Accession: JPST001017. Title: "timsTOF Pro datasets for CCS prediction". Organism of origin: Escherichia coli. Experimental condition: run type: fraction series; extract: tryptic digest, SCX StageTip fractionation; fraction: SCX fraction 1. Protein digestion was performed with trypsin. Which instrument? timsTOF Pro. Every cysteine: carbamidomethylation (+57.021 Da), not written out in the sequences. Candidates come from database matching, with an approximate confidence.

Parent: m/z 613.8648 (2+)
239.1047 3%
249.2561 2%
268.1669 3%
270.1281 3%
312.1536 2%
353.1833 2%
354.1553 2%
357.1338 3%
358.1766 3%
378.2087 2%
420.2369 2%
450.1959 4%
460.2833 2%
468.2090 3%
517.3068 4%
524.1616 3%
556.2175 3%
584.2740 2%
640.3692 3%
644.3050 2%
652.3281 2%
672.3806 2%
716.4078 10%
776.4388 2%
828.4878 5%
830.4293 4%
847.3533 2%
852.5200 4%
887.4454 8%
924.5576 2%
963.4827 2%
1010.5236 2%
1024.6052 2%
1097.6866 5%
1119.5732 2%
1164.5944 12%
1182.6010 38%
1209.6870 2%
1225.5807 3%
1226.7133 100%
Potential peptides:
1. ERLQIIVAER: 0.90
Modifications: none
Formula: C53H95N17O16
Bond coverage: 4 of 9
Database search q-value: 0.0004
Protein match: Cell division topological specificity factor (minE, P0A736)
Organism: Escherichia coli
Measured neutral mass: 1225.715 Da
Order taken from the database: R2-L3, Q4-I5, I6-V7, A8-R10
What each peak is:
239.1047 3% unassigned
249.2561 2% unassigned
268.1669 3% unassigned
270.1281 3% unassigned
312.1536 2% unassigned
353.1833 2% unassigned
354.1553 2% unassigned
357.1338 3% unassigned
358.1766 3% y3-NH3
378.2087 2% unassigned
420.2369 2% unassigned
450.1959 4% unassigned
460.2833 2% unassigned
468.2090 3% unassigned
517.3068 4% unassigned
524.1616 3% unassigned
556.2175 3% unassigned
584.2740 2% unassigned
640.3692 3% b5
644.3050 2% unassigned
652.3281 2% unassigned
672.3806 2% unassigned
716.4078 10% unassigned
776.4388 2% unassigned
828.4878 5% y7
830.4293 4% unassigned
847.3533 2% unassigned
852.5200 4% b7
887.4454 8% unassigned
924.5576 2% y8-NH3
963.4827 2% unassigned
1010.5236 2% unassigned
1024.6052 2% unassigned
1097.6866 5% y9
1119.5732 2% unassigned
1164.5944 12% unassigned
1182.6010 38% unassigned
1209.6870 2% unassigned
1225.5807 3% unassigned
1226.7133 100% prec